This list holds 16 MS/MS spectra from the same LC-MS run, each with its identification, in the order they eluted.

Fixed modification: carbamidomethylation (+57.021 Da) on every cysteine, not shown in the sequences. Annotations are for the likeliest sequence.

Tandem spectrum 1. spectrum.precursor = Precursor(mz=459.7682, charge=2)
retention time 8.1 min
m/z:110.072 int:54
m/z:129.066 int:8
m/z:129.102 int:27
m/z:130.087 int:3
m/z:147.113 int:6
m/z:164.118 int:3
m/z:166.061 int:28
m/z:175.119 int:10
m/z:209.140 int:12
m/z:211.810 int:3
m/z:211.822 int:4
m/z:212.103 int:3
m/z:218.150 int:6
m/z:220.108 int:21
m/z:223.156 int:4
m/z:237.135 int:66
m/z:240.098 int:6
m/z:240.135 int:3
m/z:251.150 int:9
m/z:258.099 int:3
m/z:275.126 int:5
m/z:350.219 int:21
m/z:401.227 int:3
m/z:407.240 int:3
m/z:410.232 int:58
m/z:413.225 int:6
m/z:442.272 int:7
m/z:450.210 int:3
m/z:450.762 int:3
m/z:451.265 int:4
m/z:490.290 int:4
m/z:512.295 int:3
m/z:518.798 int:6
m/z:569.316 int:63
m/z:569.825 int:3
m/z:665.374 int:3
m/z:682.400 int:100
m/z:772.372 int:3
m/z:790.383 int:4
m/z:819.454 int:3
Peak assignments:
175.12  y1
413.23  y3
512.30  y4
569.32  y5
682.40  y6
819.45  y7
410.23  y7²⁺
237.14  b2
350.22  b3
407.24  b4
665.37  y6-NH3
401.23  y7-H2O²⁺
209.14  a2
450.76  p-H2O²⁺
223.16  int. HL-CO
251.15  int. HL
110.07  Imm-H
First choice: VHLGVHTR
ID confidence: 0.99
Molecular formula: C40H67N15O10

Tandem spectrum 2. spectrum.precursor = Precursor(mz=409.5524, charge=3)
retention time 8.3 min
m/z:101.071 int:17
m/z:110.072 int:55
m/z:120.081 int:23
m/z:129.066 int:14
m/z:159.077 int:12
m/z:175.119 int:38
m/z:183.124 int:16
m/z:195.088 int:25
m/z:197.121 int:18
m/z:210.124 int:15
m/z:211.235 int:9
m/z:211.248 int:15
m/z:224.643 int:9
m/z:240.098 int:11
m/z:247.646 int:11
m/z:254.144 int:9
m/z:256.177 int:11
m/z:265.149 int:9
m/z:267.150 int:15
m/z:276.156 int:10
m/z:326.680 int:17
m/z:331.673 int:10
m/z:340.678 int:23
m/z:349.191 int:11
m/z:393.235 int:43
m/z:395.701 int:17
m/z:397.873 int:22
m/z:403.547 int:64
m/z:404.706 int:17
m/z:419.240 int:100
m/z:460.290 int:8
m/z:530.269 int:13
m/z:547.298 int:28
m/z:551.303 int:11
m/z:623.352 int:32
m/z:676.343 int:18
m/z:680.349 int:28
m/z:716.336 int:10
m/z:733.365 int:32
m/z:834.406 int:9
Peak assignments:
175.12  y1
419.24  y3
210.12  y3²⁺
547.30  y4
676.34  y5
733.37  y6
834.41  y7
256.18  b2
393.24  b3
197.12  b3²⁺
247.65  b4²⁺
551.30  b5
276.16  b5²⁺
680.35  b6
340.68  b6²⁺
404.71  b7²⁺
530.27  y4-NH3
716.34  y6-NH3
120.08  b2-NH3²⁺
267.15  b5-H2O²⁺
331.67  b6-H2O²⁺
395.70  b7-H2O²⁺
403.55  p-H2O³⁺
159.08  int. TG
101.07  Imm-Q
110.07  Imm-H
First choice: RVHTGEQPFR
ID confidence: 0.99
Molecular formula: C53H83N19O15

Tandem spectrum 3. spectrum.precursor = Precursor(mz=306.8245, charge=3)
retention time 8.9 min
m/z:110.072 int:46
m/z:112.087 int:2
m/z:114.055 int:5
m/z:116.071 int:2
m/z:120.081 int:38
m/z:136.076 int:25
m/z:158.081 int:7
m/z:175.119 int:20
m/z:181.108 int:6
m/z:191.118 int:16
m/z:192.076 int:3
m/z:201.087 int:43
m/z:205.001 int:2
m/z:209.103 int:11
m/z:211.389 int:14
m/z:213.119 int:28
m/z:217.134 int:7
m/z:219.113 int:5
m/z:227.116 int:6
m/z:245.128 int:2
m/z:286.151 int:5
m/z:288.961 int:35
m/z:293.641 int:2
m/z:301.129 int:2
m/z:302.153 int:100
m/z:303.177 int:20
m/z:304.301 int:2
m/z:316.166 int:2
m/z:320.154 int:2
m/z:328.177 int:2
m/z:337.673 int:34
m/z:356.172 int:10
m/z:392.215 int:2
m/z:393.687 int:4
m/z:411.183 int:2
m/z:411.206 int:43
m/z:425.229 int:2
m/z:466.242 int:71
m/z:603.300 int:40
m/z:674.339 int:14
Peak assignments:
175.12  y1
303.18  y2
466.24  y3
603.30  y4
302.15  y4²⁺
674.34  y5
337.67  y5²⁺
411.21  y6²⁺
245.13  b2
316.17  b3
227.12  b4²⁺
286.15  y2-NH3
293.64  y4-NH3²⁺
217.13  a2
181.11  int. AH-CO
191.12  int. FA-CO
209.10  int. AH
219.11  int. FA
301.13  int. HY
356.17  int. FAH
110.07  Imm-H
112.09  Imm-R-NH3
120.08  Imm-F
136.08  Imm-Y
First choice: PFAHYQR
ID confidence: 0.99
Molecular formula: C43H59N13O10

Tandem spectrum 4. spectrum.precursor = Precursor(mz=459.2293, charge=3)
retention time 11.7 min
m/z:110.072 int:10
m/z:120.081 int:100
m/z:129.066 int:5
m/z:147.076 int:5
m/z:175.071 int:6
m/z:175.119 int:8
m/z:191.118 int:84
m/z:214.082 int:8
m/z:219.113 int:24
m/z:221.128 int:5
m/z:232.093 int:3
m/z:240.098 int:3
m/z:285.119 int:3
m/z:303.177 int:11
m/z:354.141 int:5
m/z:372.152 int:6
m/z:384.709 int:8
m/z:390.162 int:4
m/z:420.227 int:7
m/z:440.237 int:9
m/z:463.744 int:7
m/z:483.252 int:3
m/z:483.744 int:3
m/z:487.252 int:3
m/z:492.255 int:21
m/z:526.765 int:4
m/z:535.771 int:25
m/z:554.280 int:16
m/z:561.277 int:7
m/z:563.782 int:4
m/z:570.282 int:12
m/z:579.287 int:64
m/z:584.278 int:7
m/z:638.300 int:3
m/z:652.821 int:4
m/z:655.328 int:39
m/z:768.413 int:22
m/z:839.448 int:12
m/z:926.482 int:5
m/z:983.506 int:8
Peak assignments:
175.12  y1
303.18  y2
440.24  y3
554.28  y4
655.33  y5
768.41  y6
384.71  y6²⁺
839.45  y7
420.23  y7²⁺
926.48  y8
463.74  y8²⁺
983.51  y9
492.26  y9²⁺
535.77  y10²⁺
579.29  y11²⁺
652.82  y12²⁺
219.11  b2
638.30  y5-NH3
483.25  y9-H2O²⁺
483.74  y9-NH3²⁺
526.77  y10-H2O²⁺
570.28  y11-H2O²⁺
191.12  a2
147.08  int. SS-CO
175.07  int. SS
214.08  int. SSG-H2O
232.09  int. SSG
110.07  Imm-H
120.08  Imm-F
First choice: AFSSGSALTNHQR
ID confidence: 0.99
Molecular formula: C57H90N20O20

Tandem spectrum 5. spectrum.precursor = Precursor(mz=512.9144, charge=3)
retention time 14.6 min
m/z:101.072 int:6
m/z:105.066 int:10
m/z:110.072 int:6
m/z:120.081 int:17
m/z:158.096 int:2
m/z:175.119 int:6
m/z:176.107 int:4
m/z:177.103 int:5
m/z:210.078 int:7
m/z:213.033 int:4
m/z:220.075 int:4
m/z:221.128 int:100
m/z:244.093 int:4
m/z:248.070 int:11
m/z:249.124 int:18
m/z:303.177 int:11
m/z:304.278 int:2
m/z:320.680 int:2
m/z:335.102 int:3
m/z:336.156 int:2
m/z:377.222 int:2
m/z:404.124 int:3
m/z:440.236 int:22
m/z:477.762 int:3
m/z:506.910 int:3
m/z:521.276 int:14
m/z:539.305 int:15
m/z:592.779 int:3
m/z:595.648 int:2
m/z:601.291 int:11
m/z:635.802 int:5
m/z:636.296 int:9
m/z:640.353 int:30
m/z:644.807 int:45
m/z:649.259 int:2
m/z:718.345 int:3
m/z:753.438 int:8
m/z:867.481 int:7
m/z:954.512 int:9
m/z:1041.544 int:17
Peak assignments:
175.12  y1
303.18  y2
440.24  y3
539.31  y4
640.35  y5
320.68  y5²⁺
753.44  y6
377.22  y6²⁺
867.48  y7
954.51  y8
477.76  y8²⁺
1041.54  y9
521.28  y9²⁺
601.29  y10²⁺
644.81  y11²⁺
718.35  y12²⁺
249.12  b2
336.16  b3
592.78  y10-NH3²⁺
635.80  y11-H2O²⁺
636.30  y11-NH3²⁺
221.13  a2
506.91  p-H2O³⁺
220.08  int. SC-CO
248.07  int. SC
335.10  int. SCS
101.07  Imm-Q
110.07  Imm-H
120.08  Imm-F
First choice: TFSCSSNLTVHQR
ID confidence: 0.99
Molecular formula: C63H101N21O22S

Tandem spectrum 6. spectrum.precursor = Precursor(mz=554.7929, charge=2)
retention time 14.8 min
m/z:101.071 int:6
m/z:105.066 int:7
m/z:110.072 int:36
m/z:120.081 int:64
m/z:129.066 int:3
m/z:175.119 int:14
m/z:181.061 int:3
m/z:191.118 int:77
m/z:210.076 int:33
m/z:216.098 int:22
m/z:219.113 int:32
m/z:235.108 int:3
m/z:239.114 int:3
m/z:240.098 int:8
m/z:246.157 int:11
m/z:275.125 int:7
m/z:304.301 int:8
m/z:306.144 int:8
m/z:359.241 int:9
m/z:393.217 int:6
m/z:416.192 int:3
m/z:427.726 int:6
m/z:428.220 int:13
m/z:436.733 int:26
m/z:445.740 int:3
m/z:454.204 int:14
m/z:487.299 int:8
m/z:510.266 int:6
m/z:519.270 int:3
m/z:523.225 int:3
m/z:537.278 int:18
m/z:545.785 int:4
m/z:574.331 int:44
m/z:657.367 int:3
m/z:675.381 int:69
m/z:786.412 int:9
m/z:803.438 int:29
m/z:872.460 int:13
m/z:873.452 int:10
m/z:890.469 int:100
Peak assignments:
175.12  y1
246.16  y2
359.24  y3
487.30  y4
574.33  y5
675.38  y6
803.44  y7
890.47  y8
445.74  y8²⁺
519.27  y9²⁺
219.11  b2
306.14  b3
657.37  y6-H2O
786.41  y7-NH3
393.22  y7-H2O²⁺
872.46  y8-H2O
873.45  y8-NH3
436.73  y8-H2O²⁺
510.27  y9-H2O²⁺
416.19  b4-H2O
191.12  a2
545.79  p-H2O²⁺
216.10  int. SQ
235.11  int. FS
101.07  Imm-Q
120.08  Imm-F
First choice: AFSQTSQLAR
ID confidence: 0.99
Molecular formula: C47H77N15O16

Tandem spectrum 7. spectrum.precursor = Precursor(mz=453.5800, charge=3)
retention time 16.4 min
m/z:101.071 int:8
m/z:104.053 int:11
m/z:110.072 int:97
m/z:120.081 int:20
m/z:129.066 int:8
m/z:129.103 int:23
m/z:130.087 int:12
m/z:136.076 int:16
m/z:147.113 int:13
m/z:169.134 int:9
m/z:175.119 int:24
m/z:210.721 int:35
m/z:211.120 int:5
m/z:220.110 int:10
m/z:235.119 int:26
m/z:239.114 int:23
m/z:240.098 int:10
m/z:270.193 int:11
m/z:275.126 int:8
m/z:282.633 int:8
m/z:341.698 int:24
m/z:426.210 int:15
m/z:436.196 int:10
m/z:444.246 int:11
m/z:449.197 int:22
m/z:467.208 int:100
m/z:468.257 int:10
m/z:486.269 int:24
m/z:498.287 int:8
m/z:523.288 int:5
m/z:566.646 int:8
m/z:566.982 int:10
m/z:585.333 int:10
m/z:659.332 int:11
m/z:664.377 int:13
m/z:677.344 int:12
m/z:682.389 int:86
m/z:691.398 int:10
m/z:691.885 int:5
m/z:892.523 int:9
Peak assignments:
147.11  y1
486.27  y4
585.33  y5
682.39  y6
341.70  y6²⁺
892.52  y8
235.12  b2
467.21  b4
282.63  b5²⁺
677.34  b6
129.10  y1-H2O
130.09  y1-NH3
468.26  y4-H2O
664.38  y6-H2O
449.20  b4-H2O
659.33  b6-H2O
211.12  int. HT-CO
239.11  int. HT
104.05  Imm-M
110.07  Imm-H
First choice: HPTMPLPVHTTK
ID confidence: 0.99
Molecular formula: C61H99N17O16S

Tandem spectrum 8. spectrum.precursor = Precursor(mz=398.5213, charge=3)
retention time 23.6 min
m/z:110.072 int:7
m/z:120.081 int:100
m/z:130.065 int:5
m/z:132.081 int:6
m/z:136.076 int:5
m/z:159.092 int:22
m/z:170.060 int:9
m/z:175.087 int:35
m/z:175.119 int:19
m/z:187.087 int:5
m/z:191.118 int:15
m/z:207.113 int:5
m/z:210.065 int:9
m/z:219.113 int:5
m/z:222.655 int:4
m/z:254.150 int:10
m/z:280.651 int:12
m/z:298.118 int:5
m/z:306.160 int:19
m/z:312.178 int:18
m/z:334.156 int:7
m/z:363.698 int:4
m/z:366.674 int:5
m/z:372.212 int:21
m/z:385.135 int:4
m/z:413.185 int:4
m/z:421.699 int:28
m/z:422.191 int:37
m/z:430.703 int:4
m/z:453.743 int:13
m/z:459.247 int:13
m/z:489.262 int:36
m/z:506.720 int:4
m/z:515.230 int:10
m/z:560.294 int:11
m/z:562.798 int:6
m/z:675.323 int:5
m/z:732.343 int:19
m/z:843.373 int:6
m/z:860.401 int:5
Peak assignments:
175.12  y1
312.18  y2
459.25  y3
560.29  y4
280.65  y4²⁺
675.32  y5
732.34  y6
366.67  y6²⁺
860.40  y7
430.70  y7²⁺
334.16  b2
843.37  y7-NH3
421.70  y7-H2O²⁺
422.19  y7-NH3²⁺
515.23  y8-NH3²⁺
306.16  a2
110.07  Imm-H
120.08  Imm-F
159.09  Imm-W
First choice: FWQGDTFHR
ID confidence: 0.99
Molecular formula: C56H72N16O14

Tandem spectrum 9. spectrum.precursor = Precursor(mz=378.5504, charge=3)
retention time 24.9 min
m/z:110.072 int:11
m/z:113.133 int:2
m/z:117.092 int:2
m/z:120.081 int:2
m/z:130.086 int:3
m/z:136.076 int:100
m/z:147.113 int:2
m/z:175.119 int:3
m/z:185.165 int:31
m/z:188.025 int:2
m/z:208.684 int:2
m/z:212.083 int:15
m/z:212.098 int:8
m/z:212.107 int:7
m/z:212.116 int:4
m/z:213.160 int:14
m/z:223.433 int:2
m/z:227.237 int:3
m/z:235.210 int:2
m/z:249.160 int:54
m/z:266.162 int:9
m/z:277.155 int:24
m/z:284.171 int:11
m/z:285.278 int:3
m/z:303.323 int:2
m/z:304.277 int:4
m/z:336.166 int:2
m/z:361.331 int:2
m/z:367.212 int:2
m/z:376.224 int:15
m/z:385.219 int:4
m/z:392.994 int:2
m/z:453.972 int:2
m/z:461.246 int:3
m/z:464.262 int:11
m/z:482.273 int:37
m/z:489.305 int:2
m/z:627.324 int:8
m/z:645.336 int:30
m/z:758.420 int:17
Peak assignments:
147.11  y1
284.17  y2
385.22  y3
482.27  y4
645.34  y5
758.42  y6
461.25  y7²⁺
213.16  b2
376.22  b3
489.31  b4
130.09  y1-NH3
266.16  y2-H2O
367.21  y3-H2O
464.26  y4-H2O
627.32  y5-H2O
185.17  a2
249.16  int. LY-CO
277.16  int. LY
336.17  int. PTH
110.07  Imm-H
136.08  Imm-Y
First choice: VLYLYPTHK
ID confidence: 0.99
Molecular formula: C56H84N12O13

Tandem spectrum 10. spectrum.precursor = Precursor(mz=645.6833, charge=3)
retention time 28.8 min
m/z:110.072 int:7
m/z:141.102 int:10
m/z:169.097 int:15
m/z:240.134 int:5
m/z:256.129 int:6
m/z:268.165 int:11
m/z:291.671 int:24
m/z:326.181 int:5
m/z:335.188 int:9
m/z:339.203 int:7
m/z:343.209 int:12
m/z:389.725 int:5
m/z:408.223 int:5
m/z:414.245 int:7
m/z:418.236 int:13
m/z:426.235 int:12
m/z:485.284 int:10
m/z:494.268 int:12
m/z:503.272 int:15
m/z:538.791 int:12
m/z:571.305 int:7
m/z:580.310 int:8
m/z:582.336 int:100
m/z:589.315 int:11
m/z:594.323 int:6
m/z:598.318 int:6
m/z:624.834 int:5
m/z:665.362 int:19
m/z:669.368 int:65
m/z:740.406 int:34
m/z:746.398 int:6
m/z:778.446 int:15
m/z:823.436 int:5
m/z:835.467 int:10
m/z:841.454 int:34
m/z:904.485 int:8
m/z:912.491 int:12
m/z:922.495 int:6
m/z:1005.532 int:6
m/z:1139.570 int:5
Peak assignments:
343.21  y3
414.25  y4
485.28  y5
582.34  y6
291.67  y6²⁺
669.37  y7
335.19  y7²⁺
740.41  y8
841.45  y9
912.49  y10
169.10  b2
268.17  b3
339.20  b4
426.24  b5
594.32  b7
665.36  b8
778.45  b9
835.47  b10
922.50  b11
326.18  y3-NH3
823.44  y9-H2O
1139.57  y13-H2O
746.40  y17-H2O²⁺
408.22  b5-H2O
904.49  b11-H2O
1005.53  b12-H2O
141.10  a2
240.13  int. PAA
256.13  int. ASP
First choice: APVASPAALGSTATASPAAPAR
ID confidence: 0.98
Molecular formula: C83H139N25O28

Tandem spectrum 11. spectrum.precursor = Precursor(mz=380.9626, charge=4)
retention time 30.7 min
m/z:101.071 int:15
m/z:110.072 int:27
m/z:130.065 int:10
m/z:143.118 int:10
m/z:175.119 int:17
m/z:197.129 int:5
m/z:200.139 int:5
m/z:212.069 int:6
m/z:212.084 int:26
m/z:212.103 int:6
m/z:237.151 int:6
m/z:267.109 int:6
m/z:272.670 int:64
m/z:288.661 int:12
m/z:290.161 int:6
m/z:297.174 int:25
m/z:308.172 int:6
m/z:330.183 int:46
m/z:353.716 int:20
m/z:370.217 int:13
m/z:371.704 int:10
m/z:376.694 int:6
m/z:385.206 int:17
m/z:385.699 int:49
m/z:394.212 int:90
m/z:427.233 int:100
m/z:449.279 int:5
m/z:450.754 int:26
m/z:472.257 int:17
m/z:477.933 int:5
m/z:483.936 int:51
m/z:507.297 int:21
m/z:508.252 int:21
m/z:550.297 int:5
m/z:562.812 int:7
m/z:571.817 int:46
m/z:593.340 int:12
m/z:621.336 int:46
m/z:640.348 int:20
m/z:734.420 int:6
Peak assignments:
175.12  y1
237.15  y4²⁺
272.67  y5²⁺
330.18  y6²⁺
394.21  y7²⁺
450.75  y8²⁺
507.30  y9²⁺
571.82  y10²⁺
640.35  y11²⁺
427.23  y11³⁺
483.94  y13³⁺
508.25  b5
621.34  b6
734.42  b7
385.21  y7-H2O²⁺
385.70  y7-NH3²⁺
562.81  y10-H2O²⁺
101.07  a2
593.34  a6
267.11  int. HE
308.17  int. GLH
370.22  int. AAAR
110.07  Imm-H
First choice: AGLHELIQDAAARR
ID confidence: 0.99
Molecular formula: C64H109N23O20

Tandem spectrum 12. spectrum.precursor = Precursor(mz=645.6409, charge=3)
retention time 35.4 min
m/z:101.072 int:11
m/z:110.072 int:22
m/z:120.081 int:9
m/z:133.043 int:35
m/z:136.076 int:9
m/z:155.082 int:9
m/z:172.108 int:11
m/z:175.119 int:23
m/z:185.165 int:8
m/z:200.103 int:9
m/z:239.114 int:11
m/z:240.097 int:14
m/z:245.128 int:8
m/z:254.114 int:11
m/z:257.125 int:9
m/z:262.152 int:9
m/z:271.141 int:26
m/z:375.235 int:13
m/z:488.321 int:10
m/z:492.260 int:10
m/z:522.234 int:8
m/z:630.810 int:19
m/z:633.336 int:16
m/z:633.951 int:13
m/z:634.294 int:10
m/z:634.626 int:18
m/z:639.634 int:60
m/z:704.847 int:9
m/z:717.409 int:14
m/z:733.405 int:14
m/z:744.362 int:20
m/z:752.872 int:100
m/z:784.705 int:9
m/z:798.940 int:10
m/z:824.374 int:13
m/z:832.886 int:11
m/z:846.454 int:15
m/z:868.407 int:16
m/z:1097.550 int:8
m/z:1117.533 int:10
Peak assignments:
175.12  y1
717.41  y6
846.45  y7
492.26  y8²⁺
1097.55  y9
630.81  y10²⁺
752.87  y12²⁺
832.89  y13²⁺
868.41  y14²⁺
200.10  b2
271.14  b3
744.36  y12-NH3²⁺
824.37  y13-NH3²⁺
254.11  b3-NH3
101.07  a1
172.11  a2
639.63  p-H2O³⁺
245.13  int. PF
522.23  int. PFYN
110.07  Imm-H
120.08  Imm-F
133.04  Imm-C(cam)
136.08  Imm-Y
First choice: QAACPFYNHEQMGLLR
ID confidence: 0.99
Molecular formula: C84H127N25O24S2

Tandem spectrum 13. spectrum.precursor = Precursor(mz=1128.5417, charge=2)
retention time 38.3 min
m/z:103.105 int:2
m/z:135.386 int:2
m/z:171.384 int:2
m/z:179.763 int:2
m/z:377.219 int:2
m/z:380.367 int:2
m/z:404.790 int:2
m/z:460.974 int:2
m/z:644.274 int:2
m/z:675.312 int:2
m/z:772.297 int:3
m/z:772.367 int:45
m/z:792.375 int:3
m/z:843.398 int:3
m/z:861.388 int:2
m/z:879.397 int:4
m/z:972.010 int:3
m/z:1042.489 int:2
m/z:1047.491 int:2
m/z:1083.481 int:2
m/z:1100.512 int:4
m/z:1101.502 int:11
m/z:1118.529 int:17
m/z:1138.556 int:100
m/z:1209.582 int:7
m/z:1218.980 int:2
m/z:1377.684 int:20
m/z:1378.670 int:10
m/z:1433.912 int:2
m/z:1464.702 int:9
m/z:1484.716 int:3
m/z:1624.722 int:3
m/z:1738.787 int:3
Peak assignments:
675.31  y6
772.37  y7
843.40  y8
1138.56  y11
1209.58  y12
1377.68  y14
1464.70  y15
1624.72  y16
1738.79  y17
792.38  b7
879.40  b8
1047.49  b10
1118.53  b11
1484.72  b15
861.39  b8-H2O
1100.51  b11-H2O
1101.50  b11-NH3
First choice: FSGLLNCSPAAPPTAPPACEAK
ID confidence: 0.90
Molecular formula: C98H154N26O31S2

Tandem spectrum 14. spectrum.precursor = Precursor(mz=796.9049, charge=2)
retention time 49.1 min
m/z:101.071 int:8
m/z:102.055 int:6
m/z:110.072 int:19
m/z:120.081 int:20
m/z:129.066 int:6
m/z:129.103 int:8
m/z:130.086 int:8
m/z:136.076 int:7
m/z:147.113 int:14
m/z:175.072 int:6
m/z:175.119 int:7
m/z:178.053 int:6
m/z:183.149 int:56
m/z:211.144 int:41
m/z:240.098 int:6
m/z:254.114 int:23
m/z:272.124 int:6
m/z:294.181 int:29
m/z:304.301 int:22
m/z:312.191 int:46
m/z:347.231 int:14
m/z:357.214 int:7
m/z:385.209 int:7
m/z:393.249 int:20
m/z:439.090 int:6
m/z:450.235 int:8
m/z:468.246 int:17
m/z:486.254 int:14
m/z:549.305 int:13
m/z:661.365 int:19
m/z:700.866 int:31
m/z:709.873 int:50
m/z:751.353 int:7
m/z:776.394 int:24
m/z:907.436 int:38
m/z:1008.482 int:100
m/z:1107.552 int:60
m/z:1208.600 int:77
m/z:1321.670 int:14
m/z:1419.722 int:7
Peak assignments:
147.11  y1
347.23  y3
661.37  y5
776.39  y6
907.44  y7
1008.48  y8
1107.55  y9
1208.60  y10
1321.67  y11
709.87  y12²⁺
175.07  b2
272.12  b3
385.21  b4
486.25  b5
129.10  y1-H2O
130.09  y1-NH3
700.87  y12-H2O²⁺
254.11  b3-H2O
468.25  b5-H2O
357.21  a4
183.15  int. PL-CO
211.14  int. PL
294.18  int. PLT-H2O
312.19  int. PLT
101.07  Imm-Q
First choice: SSPLTVTMDWQSIK
ID confidence: 0.99
Molecular formula: C70H113N17O23S

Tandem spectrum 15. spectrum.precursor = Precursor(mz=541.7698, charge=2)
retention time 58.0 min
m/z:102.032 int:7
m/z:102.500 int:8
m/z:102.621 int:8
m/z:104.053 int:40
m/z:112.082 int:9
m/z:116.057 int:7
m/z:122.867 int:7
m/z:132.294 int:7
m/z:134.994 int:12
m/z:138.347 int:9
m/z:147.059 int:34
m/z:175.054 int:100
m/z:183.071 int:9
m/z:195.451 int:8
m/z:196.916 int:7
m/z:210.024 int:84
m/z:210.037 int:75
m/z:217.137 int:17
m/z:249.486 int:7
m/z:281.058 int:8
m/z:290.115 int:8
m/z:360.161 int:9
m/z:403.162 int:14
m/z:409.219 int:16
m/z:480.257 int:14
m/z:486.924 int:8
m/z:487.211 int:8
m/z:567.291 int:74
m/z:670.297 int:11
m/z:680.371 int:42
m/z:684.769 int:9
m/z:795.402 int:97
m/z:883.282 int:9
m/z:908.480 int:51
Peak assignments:
409.22  y3
480.26  y4
567.29  y5
680.37  y6
795.40  y7
908.48  y8
175.05  b1
403.16  b3
147.06  a1
104.05  Imm-M
First choice: (carb)-MIDLSAFSR
ID confidence: 0.99
Molecular formula: C46H75N13O15S

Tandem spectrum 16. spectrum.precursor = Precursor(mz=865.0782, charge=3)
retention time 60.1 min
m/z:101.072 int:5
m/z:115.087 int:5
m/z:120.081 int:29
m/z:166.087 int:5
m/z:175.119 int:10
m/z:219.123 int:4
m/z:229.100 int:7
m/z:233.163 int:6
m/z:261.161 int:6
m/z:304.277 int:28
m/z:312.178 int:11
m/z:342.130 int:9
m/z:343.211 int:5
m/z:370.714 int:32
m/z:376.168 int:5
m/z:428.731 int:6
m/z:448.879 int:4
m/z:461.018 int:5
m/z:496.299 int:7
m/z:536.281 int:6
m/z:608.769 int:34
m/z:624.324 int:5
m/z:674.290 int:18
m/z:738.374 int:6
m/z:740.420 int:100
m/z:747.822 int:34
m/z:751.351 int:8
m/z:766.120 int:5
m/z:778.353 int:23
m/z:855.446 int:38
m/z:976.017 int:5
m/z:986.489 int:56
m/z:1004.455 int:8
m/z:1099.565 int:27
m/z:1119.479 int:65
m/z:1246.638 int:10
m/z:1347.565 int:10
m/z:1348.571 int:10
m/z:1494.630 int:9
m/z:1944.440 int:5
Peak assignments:
175.12  y1
312.18  y2
496.30  y4
740.42  y6
370.71  y6²⁺
855.45  y7
986.49  y8
1099.57  y9
1246.64  y10
778.35  b6
1004.46  b8
1119.48  b9
608.77  b10²⁺
1347.57  b11
674.29  b11²⁺
1494.63  b12
747.82  b12²⁺
229.10  int. PM
233.16  int. FL-CO
261.16  int. FL
342.13  int. PED
376.17  int. PMF
120.08  Imm-F
1348.57  b11 iso1
First choice: FMRDVEPEDPMFLMDPFAIHR
ID confidence: 0.99
Molecular formula: C117H173N29O32S3

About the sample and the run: The sample is from Homo sapiens. Sample details: strain: U2OS; material: cells; method: Q Exactive HF; fraction: F5. Proteins were subjected to digestion with trypsin. Fragmentation used: HCD.